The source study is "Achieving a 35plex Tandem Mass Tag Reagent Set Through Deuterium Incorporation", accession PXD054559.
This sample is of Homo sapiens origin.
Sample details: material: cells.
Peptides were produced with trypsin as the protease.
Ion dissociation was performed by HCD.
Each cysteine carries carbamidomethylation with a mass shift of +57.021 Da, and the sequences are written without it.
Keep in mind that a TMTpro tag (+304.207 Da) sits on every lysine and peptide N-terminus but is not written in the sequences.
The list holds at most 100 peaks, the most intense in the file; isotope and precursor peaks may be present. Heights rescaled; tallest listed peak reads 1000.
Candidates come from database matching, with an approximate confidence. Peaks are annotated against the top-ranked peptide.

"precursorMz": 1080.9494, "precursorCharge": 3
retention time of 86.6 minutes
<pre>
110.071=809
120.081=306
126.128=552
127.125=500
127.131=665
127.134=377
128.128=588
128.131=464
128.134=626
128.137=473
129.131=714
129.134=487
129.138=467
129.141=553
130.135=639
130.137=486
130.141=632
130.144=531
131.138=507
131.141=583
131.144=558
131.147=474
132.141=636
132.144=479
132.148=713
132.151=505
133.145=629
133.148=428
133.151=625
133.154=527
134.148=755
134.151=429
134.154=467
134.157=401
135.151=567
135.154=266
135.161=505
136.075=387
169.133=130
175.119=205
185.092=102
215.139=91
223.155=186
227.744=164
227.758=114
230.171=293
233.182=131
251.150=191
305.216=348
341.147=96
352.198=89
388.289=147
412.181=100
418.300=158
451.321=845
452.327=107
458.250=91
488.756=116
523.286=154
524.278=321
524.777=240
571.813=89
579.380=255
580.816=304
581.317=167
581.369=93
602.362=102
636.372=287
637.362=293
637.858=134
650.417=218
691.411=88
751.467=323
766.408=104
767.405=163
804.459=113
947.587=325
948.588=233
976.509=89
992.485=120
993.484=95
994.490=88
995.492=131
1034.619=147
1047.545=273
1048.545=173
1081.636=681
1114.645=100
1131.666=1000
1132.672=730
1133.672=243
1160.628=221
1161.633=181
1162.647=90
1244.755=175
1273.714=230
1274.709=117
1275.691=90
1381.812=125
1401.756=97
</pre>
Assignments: y1 = 451.321, y2 = 579.380, y3 = 650.417, y4 = 751.467, y6 = 947.587, y7 = 1034.619, y8 = 1131.666, y9 = 1244.755, y10 = 1381.812, y10++ = 691.411, b1 = 523.286, b2 = 636.372, b4 = 804.459, b6 = 976.509, b7 = 1047.545, b8 = 1160.628, b9 = 1273.714, y8-NH3 = 1114.645, PS internal = 185.092, IT internal = 215.139, IH-CO internal = 223.155, IH internal = 251.150, PAGD internal = 341.147, TIH internal = 352.198, PAGDA internal = 412.181, immonium H = 110.071, tag ion = 305.216, tag reporter = 126.128, tag reporter = 127.125, tag reporter = 127.131, tag reporter = 127.134, tag reporter = 128.128, tag reporter = 128.131, tag reporter = 128.134, tag reporter = 128.137, tag reporter = 129.131, tag reporter = 129.134, tag reporter = 129.138, tag reporter = 129.141, tag reporter = 130.135, tag reporter = 130.137, tag reporter = 130.141, tag reporter = 130.144, tag reporter = 131.138, tag reporter = 131.141, tag reporter = 131.144, tag reporter = 131.147, tag reporter = 132.141, tag reporter = 132.144, tag reporter = 132.148, tag reporter = 132.151, tag reporter = 133.145, tag reporter = 133.148, tag reporter = 133.151, tag reporter = 133.154, tag reporter = 134.148, tag reporter = 134.151, tag reporter = 134.154, tag reporter = 134.157, tag reporter = 135.151, tag reporter = 135.154, tag reporter = 135.161, y1 isotope = 452.327, y6 isotope = 948.588, b7 isotope = 1048.545, y8 isotope = 1132.672, y8 2nd isotope = 1133.672, b8 isotope = 1161.633, b9 isotope = 1274.709
First choice: W[Dioxidation]LPAGDALLQMITIHLPSPVTAQK
Match confidence: 90%
Modifications: dioxidation on W1
Calculated monoisotopic mass: 3239.8237 Da
Mass error: +0.8 ppm
Share of listed intensity explained: 83%
Bond coverage: 16 of 23
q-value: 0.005
Protein: Elongation factor 2 (EEF2, P13639)
Protein positions: 343-366
Taxon: Homo sapiens
Neutral mass: 3239.826 Da
Stretches of unproven order: P3-A4, G5-D6, Q10-I14, P19-V20